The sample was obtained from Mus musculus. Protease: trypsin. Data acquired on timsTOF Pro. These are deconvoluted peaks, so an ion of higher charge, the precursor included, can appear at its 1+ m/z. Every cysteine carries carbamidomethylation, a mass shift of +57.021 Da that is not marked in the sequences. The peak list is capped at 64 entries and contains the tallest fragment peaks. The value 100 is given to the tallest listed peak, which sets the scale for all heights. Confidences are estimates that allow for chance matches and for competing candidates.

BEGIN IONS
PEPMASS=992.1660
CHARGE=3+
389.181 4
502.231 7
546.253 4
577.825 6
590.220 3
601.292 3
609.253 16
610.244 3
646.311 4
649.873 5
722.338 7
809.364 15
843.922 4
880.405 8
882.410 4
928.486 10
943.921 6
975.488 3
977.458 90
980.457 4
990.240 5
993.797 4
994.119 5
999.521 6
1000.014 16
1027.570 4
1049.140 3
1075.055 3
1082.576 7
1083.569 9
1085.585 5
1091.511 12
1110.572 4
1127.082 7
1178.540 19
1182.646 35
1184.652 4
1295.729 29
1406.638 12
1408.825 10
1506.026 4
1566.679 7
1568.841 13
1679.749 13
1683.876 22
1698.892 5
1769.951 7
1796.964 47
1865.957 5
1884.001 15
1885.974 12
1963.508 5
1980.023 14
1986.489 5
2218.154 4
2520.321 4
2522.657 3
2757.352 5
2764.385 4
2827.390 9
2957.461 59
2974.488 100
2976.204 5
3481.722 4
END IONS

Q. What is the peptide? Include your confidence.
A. LGRPSLSSEVGVIICDISNPASLDEM[Oxidation]AK (prob. 99%)

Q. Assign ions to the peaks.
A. 2974.488 [p]; 977.458 [y_9]; 1796.964 [b_17]; 1182.646 [b_12]; 1295.729 [b_13]; 1683.876 [b_16]; 1178.540 [y_11]; 609.253 [y_5]; 1884.001 [b_18]; 809.364 [y_7]; 1980.023 [b_19-H2O]; 1568.841 [b_15]; 1679.749 [y_15]; 1406.638 [y_13]; 1091.511 [y_10]; 1408.825 [b_14]; 1083.569 [b_11]; 880.405 [y_8]; 722.338 [y_6]; 1566.679 [y_14]; 502.231 [internal IICD]; 1127.082 [b_22 2+]; 999.521 [b_19 2+]; 1865.957 [b_18-H2O]; 2757.352 [b_26]; 2764.385 [b_27-CH4SO]; 546.253 [y_10 2+]; 646.311 [y_12 2+]; 1075.055 [b_21-NH3 2+]

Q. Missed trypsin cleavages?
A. No missed sites.

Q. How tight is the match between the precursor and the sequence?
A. Taking 992.1669 as the calculated m/z, the error equals -0.9 ppm.

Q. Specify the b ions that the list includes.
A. b11, b12, b13, b14, b15, b16, b17, b18, b19, b22 and b26.